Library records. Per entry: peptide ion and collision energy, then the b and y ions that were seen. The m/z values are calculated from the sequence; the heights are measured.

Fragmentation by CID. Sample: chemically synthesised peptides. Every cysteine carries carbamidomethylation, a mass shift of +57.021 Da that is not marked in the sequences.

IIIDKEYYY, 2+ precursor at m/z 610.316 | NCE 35
m/z=182.0812 h=5.2 assignment=y1
m/z=227.1754 h=24.4 assignment=b2
m/z=292.1943 h=0.3 assignment=b5²⁺
m/z=340.2595 h=3.8 assignment=b3
m/z=345.1445 h=12.6 assignment=y2
m/z=383.1763 h=0.1 assignment=y5²⁺
m/z=438.2473 h=0.4 assignment=b7²⁺
m/z=440.6898 h=0.2 assignment=y6²⁺
m/z=455.2864 h=2.6 assignment=b4
m/z=497.2318 h=8.9 assignment=y7²⁺
m/z=508.2078 h=1.4 assignment=y3
m/z=519.7789 h=22.4 assignment=b8²⁺
m/z=553.7739 h=2.1 assignment=y8²⁺
m/z=583.3813 h=1.3 assignment=b5
m/z=637.2504 h=0.8 assignment=y4
m/z=712.4240 h=2.3 assignment=b6
m/z=765.3454 h=4.1 assignment=y5
m/z=875.4873 h=18.1 assignment=b7
m/z=880.3723 h=18.7 assignment=y6
m/z=993.4564 h=100.0 assignment=y7
m/z=1038.5507 h=32.3 assignment=b8
m/z=1106.5404 h=2.5 assignment=y8

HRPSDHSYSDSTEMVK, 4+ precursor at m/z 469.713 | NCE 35
m/z=147.1128 h=5.8 assignment=y1
m/z=160.0889 h=0.6 assignment=b4³⁺
m/z=189.1145 h=1.9 assignment=y3²⁺
m/z=196.1137 h=0.9 assignment=b3²⁺
m/z=198.4312 h=0.4 assignment=b5³⁺
m/z=239.6297 h=0.9 assignment=b4²⁺
m/z=244.1175 h=3.9 assignment=b6³⁺
m/z=246.1812 h=7.3 assignment=y2
m/z=253.6358 h=0.9 assignment=y4²⁺
m/z=273.1282 h=5.5 assignment=b7³⁺
m/z=294.1673 h=3.2 assignment=b2
m/z=297.1432 h=4.7 assignment=b5²⁺
m/z=304.1596 h=9.4 assignment=y5²⁺
m/z=327.4826 h=33.5 assignment=b8³⁺
m/z=347.6756 h=11.3 assignment=y6²⁺
m/z=356.4933 h=47.9 assignment=b9³⁺
m/z=365.6726 h=24.4 assignment=b6²⁺
m/z=377.2217 h=27.0 assignment=y3
m/z=391.2201 h=5.4 assignment=b3
m/z=394.8356 h=100.0 assignment=b10³⁺
m/z=405.1891 h=7.1 assignment=y7²⁺
m/z=409.1886 h=31.6 assignment=b7²⁺
m/z=423.8463 h=48.6 assignment=b11³⁺
m/z=428.5239 h=6.4 assignment=y11³⁺
m/z=478.2521 h=1.3 assignment=b4
m/z=490.7203 h=15.8 assignment=b8²⁺
m/z=495.8769 h=3.3 assignment=y13³⁺
m/z=500.5430 h=2.8 assignment=b13³⁺
m/z=506.2643 h=35.9 assignment=y4
m/z=528.2278 h=5.3 assignment=y14³⁺
m/z=530.2368 h=4.3 assignment=y9²⁺
m/z=534.2363 h=19.7 assignment=b9²⁺
m/z=544.2232 h=6.0 assignment=b14³⁺
m/z=573.7528 h=6.7 assignment=y10²⁺
m/z=577.2460 h=4.3 assignment=b15³⁺
m/z=580.2615 h=1.8 assignment=y15³⁺
m/z=591.7498 h=32.2 assignment=b10²⁺
m/z=593.2791 h=10.9 assignment=b5
m/z=607.3120 h=28.2 assignment=y5
m/z=635.2658 h=18.9 assignment=b11²⁺
m/z=642.2823 h=2.1 assignment=y11²⁺
m/z=685.7896 h=3.8 assignment=b12²⁺
m/z=694.3440 h=28.9 assignment=y6
m/z=730.3380 h=1.2 assignment=b6
m/z=743.3118 h=1.2 assignment=y13²⁺
m/z=750.3109 h=16.6 assignment=b13²⁺
m/z=809.3710 h=13.5 assignment=y7
m/z=815.8312 h=13.6 assignment=b14²⁺
m/z=817.3700 h=4.2 assignment=b7
m/z=865.3654 h=0.1 assignment=b15²⁺
m/z=896.4030 h=23.1 assignment=y8
m/z=980.4333 h=0.2 assignment=b8
m/z=1059.4663 h=0.4 assignment=y9

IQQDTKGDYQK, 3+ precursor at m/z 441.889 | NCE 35
m/z=147.1128 h=5.4 assignment=y1
m/z=242.1499 h=17.5 assignment=b2
m/z=275.1714 h=1.7 assignment=y2
m/z=277.1345 h=1.4 assignment=y4²⁺
m/z=305.6452 h=1.5 assignment=y5²⁺
m/z=369.6927 h=5.0 assignment=y6²⁺
m/z=370.2085 h=4.3 assignment=b3
m/z=386.2034 h=4.8 assignment=b7²⁺
m/z=420.2165 h=100.0 assignment=y7²⁺
m/z=477.7300 h=8.0 assignment=y8²⁺
m/z=485.2354 h=33.4 assignment=b4
m/z=525.2485 h=10.9 assignment=b9²⁺
m/z=541.7593 h=67.2 assignment=y9²⁺
m/z=553.2617 h=2.4 assignment=y4
m/z=586.2831 h=2.9 assignment=b5
m/z=605.7886 h=46.8 assignment=y10²⁺
m/z=610.2831 h=9.8 assignment=y5
m/z=714.3781 h=0.4 assignment=b6
m/z=738.3781 h=0.6 assignment=y6
m/z=839.4258 h=1.3 assignment=y7
m/z=954.4527 h=0.3 assignment=y8
m/z=1049.4899 h=0.4 assignment=b9

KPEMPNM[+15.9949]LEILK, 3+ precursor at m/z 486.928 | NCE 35
m/z=147.1128 h=11.8 assignment=y1
m/z=178.1024 h=0.4 assignment=b3²⁺
m/z=187.1441 h=1.3 assignment=y3²⁺
m/z=226.1550 h=15.5 assignment=b2
m/z=251.6654 h=4.5 assignment=y4²⁺
m/z=260.1969 h=30.2 assignment=y2
m/z=292.1490 h=2.3 assignment=b5²⁺
m/z=308.2074 h=10.3 assignment=y5²⁺
m/z=349.1705 h=8.1 assignment=b6²⁺
m/z=355.1976 h=24.5 assignment=b3
m/z=373.2809 h=42.9 assignment=y3
m/z=381.7251 h=13.9 assignment=y6²⁺
m/z=422.6882 h=91.9 assignment=b7²⁺
m/z=479.2303 h=39.1 assignment=b8²⁺
m/z=486.2381 h=0.2 assignment=b4
m/z=487.2730 h=1.0 assignment=y8²⁺
m/z=502.3235 h=100.0 assignment=y4
m/z=543.7515 h=8.7 assignment=b9²⁺
m/z=552.7932 h=7.5 assignment=y9²⁺
m/z=583.2908 h=3.9 assignment=b5
m/z=600.2936 h=32.5 assignment=b10²⁺
m/z=615.4076 h=93.9 assignment=y5
m/z=617.3145 h=18.5 assignment=y10²⁺
m/z=656.8356 h=27.0 assignment=b11²⁺
m/z=665.8409 h=10.7 assignment=y11²⁺
m/z=697.3338 h=14.7 assignment=b6
m/z=762.4430 h=14.4 assignment=y6
m/z=844.3692 h=8.6 assignment=b7
m/z=876.4859 h=3.7 assignment=y7
m/z=957.4532 h=1.3 assignment=b8
m/z=973.5387 h=0.7 assignment=y8
m/z=1086.4958 h=0.8 assignment=b9
m/z=1104.5792 h=0.1 assignment=y9
m/z=1199.5798 h=0.5 assignment=b10

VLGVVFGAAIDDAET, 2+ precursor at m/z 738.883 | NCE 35
m/z=213.1598 h=2.2 assignment=b2
m/z=249.1081 h=4.0 assignment=y2
m/z=270.1812 h=7.1 assignment=b3
m/z=320.1452 h=1.7 assignment=y3
m/z=369.2496 h=25.7 assignment=b4
m/z=435.1722 h=2.2 assignment=y4
m/z=468.3181 h=53.9 assignment=b5
m/z=550.1991 h=26.1 assignment=y5
m/z=615.3865 h=100.0 assignment=b6
m/z=663.2832 h=34.8 assignment=y6
m/z=672.4079 h=31.0 assignment=b7
m/z=743.4450 h=23.2 assignment=b8
m/z=805.3574 h=4.3 assignment=y8
m/z=814.4822 h=50.4 assignment=b9
m/z=862.3788 h=25.5 assignment=y9
m/z=927.5662 h=67.4 assignment=b10
m/z=1009.4473 h=58.1 assignment=y10
m/z=1042.5931 h=14.8 assignment=b11
m/z=1108.5157 h=21.0 assignment=y11
m/z=1157.6201 h=10.8 assignment=b12
m/z=1207.5841 h=1.7 assignment=y12
m/z=1228.6572 h=27.0 assignment=b13
m/z=1264.6056 h=2.6 assignment=y13
m/z=1357.6998 h=20.0 assignment=b14

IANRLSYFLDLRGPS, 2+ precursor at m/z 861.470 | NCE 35
m/z=260.1241 h=0.6 assignment=y3
m/z=299.1714 h=0.8 assignment=b3
m/z=379.2138 h=0.1 assignment=y7²⁺
m/z=416.2252 h=2.8 assignment=y4
m/z=452.7480 h=0.3 assignment=y8²⁺
m/z=455.2725 h=3.0 assignment=b4
m/z=483.2638 h=1.0 assignment=b8²⁺
m/z=529.3093 h=77.8 assignment=y5
m/z=534.2797 h=0.3 assignment=y9²⁺
m/z=568.3566 h=1.1 assignment=b5
m/z=597.3193 h=2.7 assignment=b10²⁺
m/z=634.3377 h=0.9 assignment=y11²⁺
m/z=644.3362 h=14.4 assignment=y6
m/z=655.3886 h=2.1 assignment=b6
m/z=712.3882 h=5.4 assignment=y12²⁺
m/z=731.9119 h=22.1 assignment=b12²⁺
m/z=757.4203 h=45.1 assignment=y7
m/z=760.4226 h=7.7 assignment=b13²⁺
m/z=769.4097 h=2.4 assignment=y13²⁺
m/z=808.9490 h=3.9 assignment=b14²⁺
m/z=818.4519 h=7.1 assignment=b7
m/z=904.4887 h=3.0 assignment=y8
m/z=965.5203 h=1.9 assignment=b8
m/z=1067.5520 h=2.5 assignment=y9
m/z=1078.6044 h=3.7 assignment=b9
m/z=1154.5841 h=5.0 assignment=y10
m/z=1193.6313 h=100.0 assignment=b10
m/z=1267.6681 h=4.8 assignment=y11
m/z=1306.7155 h=2.3 assignment=b11
m/z=1462.8165 h=0.1 assignment=b12
m/z=1519.8380 h=0.1 assignment=b13
m/z=1537.8121 h=0.1 assignment=y13

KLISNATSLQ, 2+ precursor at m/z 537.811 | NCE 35
m/z=147.0764 h=0.1 assignment=y1
m/z=242.1863 h=2.9 assignment=b2
m/z=260.1605 h=13.0 assignment=y2
m/z=314.1949 h=0.1 assignment=b6²⁺
m/z=347.1925 h=10.0 assignment=y3
m/z=355.2704 h=22.9 assignment=b3
m/z=364.7187 h=0.1 assignment=b7²⁺
m/z=408.2347 h=1.1 assignment=b8²⁺
m/z=442.3024 h=9.5 assignment=b4
m/z=448.2402 h=15.9 assignment=y4
m/z=464.7767 h=5.0 assignment=b9²⁺
m/z=556.3453 h=5.5 assignment=b5
m/z=627.3824 h=18.2 assignment=b6
m/z=633.3203 h=4.2 assignment=y6
m/z=720.3522 h=24.8 assignment=y7
m/z=728.4301 h=23.9 assignment=b7
m/z=815.4622 h=20.9 assignment=b8
m/z=833.4363 h=5.2 assignment=y8
m/z=928.5462 h=100.0 assignment=b9
m/z=946.5204 h=0.2 assignment=y9

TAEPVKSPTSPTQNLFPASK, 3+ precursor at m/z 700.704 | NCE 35
m/z=234.1448 h=1.1 assignment=y2
m/z=275.1552 h=0.2 assignment=y5²⁺
m/z=302.1347 h=9.3 assignment=b3
m/z=305.1819 h=1.3 assignment=y3
m/z=313.6790 h=0.1 assignment=b6²⁺
m/z=357.1951 h=0.1 assignment=b7²⁺
m/z=388.7187 h=0.4 assignment=y7²⁺
m/z=399.1874 h=1.2 assignment=b4
m/z=402.2347 h=24.9 assignment=y4
m/z=405.7214 h=0.1 assignment=b8²⁺
m/z=452.7480 h=2.1 assignment=y8²⁺
m/z=456.2453 h=0.4 assignment=b9²⁺
m/z=498.2558 h=1.9 assignment=b5
m/z=499.7613 h=2.3 assignment=b10²⁺
m/z=503.2718 h=1.1 assignment=y9²⁺
m/z=549.3031 h=21.5 assignment=y5
m/z=551.7982 h=41.5 assignment=y10²⁺
m/z=595.3142 h=10.3 assignment=y11²⁺
m/z=598.8115 h=3.1 assignment=b12²⁺
m/z=626.3508 h=6.4 assignment=b6
m/z=645.8381 h=0.3 assignment=y12²⁺
m/z=662.3872 h=11.1 assignment=y6
m/z=662.8408 h=11.1 assignment=b13²⁺
m/z=713.3828 h=1.6 assignment=b7
m/z=719.8622 h=5.5 assignment=b14²⁺
m/z=737.8804 h=5.6 assignment=y14²⁺
m/z=776.4043 h=34.9 assignment=b15²⁺
m/z=776.4301 h=34.9 assignment=y7
m/z=801.9279 h=1.0 assignment=y15²⁺
m/z=810.4356 h=0.5 assignment=b8
m/z=849.9385 h=31.5 assignment=b16²⁺
m/z=898.4649 h=1.9 assignment=b17²⁺
m/z=899.9885 h=100.0 assignment=y17²⁺
m/z=904.4887 h=3.7 assignment=y8
m/z=911.4833 h=4.8 assignment=b9
m/z=933.9835 h=2.3 assignment=b18²⁺
m/z=964.5098 h=25.0 assignment=y18²⁺
m/z=977.4995 h=4.0 assignment=b19²⁺
m/z=998.5153 h=17.8 assignment=b10
m/z=1005.5364 h=2.3 assignment=y9
m/z=1095.5681 h=0.4 assignment=b11
m/z=1102.5891 h=3.6 assignment=y10
m/z=1189.6212 h=0.5 assignment=y11
m/z=1196.6157 h=1.4 assignment=b12
m/z=1290.6688 h=0.1 assignment=y12
m/z=1387.7216 h=0.1 assignment=y13
m/z=1474.7537 h=0.2 assignment=y14

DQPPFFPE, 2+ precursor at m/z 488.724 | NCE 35
m/z=148.0604 h=6.7 assignment=y1
m/z=244.0928 h=26.0 assignment=b2
m/z=245.1132 h=100.0 assignment=y2
m/z=341.1456 h=10.8 assignment=b3
m/z=392.1816 h=18.3 assignment=y3
m/z=438.1983 h=37.3 assignment=b4
m/z=539.2500 h=1.1 assignment=y4
m/z=585.2667 h=10.9 assignment=b5
m/z=636.3028 h=9.6 assignment=y5
m/z=732.3351 h=97.6 assignment=b6
m/z=733.3555 h=99.7 assignment=y6
m/z=829.3879 h=12.5 assignment=b7
m/z=861.4141 h=0.4 assignment=y7